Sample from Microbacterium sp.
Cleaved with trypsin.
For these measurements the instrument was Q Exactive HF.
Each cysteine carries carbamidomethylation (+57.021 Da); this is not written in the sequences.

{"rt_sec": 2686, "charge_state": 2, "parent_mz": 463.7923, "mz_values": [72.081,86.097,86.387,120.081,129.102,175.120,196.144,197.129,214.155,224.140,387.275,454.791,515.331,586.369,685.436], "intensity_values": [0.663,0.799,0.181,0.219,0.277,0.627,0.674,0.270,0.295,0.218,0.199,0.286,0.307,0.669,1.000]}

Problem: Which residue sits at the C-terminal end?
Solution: Arginine (R)

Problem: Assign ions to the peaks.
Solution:
y1: 175.12
y3: 387.28
y4: 515.33
y5: 586.37
y6: 685.44
b2-H2O: 224.14
a2: 214.16
p-H2O 2+: 454.79
imm V: 72.08
imm L/I: 86.10

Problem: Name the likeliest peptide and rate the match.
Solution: QIVAQVIR
Match probability: 99%